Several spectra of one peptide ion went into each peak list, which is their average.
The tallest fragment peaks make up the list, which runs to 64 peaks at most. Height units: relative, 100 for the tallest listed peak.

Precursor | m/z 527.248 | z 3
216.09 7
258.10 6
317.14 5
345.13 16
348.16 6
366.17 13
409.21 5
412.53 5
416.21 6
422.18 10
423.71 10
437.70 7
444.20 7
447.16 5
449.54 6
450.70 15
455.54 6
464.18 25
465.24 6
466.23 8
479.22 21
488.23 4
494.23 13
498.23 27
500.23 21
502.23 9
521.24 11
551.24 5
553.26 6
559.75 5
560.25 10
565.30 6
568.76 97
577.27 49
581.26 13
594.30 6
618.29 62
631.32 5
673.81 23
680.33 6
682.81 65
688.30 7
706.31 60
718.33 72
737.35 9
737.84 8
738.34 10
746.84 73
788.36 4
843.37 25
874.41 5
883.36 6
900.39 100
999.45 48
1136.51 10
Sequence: SGAEVHVGHELC(cam)ER (very high, 99%)
Molecular formula: C64H102N22O23S
Explained intensity: 92%
Order taken from the database: C12-R14
Ion assignments: {"900.39": "y7", "568.76": "y9(2+)", "746.84": "y13(2+)", "718.33": "y12(2+)", "682.81": "y11(2+)", "618.29": "y10(2+)", "706.31": "y5", "577.27": "y4", "999.45": "y8", "498.23": "y13(3+)", "843.37": "y6", "464.18": "y3", "673.81": "y11-H2O(2+)", "500.23": "y8(2+)", "479.22": "y12(3+)", "345.13": "b4", "450.70": "y7(2+)", "366.17": "int(EVH)", "581.26": "b6", "521.24": "parent-H2O(3+)", "1136.51": "y9", "738.34": "y13-H2O(2+) iso1", "422.18": "y6(2+)", "502.23": "b10(2+)", "737.35": "b8", "737.84": "y13-H2O(2+)", "437.70": "b9(2+)", "216.09": "b3", "688.30": "y5-H2O", "444.20": "b5", "883.36": "y7-NH3", "465.24": "int(EVHV)", "680.33": "b7", "553.26": "a6", "258.10": "int(GAE)", "348.16": "int(EVH-H2O)", "455.54": "y11(3+)", "416.21": "a5", "317.14": "a4", "874.41": "b9", "559.75": "y9-H2O(2+)", "447.16": "y3-NH3"}

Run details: The biological source of the sample is Zea mays. How were the ions fragmented? By CID.